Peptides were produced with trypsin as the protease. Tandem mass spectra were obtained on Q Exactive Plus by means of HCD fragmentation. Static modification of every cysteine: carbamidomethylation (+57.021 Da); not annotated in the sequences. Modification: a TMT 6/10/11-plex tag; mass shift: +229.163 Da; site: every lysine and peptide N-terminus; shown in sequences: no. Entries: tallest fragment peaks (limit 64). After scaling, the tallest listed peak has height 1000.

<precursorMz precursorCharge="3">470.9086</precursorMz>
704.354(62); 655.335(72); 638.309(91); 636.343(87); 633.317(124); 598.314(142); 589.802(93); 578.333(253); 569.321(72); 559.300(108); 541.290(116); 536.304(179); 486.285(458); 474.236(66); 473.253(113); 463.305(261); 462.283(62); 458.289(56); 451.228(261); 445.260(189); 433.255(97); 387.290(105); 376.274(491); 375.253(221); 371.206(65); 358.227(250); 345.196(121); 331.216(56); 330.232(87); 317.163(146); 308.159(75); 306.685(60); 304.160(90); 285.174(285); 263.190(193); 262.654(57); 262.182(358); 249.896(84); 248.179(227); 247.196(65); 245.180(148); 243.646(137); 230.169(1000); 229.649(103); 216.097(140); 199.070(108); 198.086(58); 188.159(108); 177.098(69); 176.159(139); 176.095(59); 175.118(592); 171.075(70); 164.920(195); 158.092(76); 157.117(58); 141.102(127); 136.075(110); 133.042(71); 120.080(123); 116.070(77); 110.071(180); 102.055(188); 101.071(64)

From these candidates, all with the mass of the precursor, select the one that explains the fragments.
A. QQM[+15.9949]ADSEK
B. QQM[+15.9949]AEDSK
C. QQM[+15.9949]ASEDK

The answer is B, QQM[+15.9949]AEDSK.

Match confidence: 90%
Peak identities:
101.071: immonium Q
102.055: immonium E
230.169: tag ion
330.232: a1
358.227: b1
376.274: y1
458.289: a2
463.305: y2
486.285: b2
569.321: b3-CH4SO
578.333: y3
633.317: b3
704.354: b4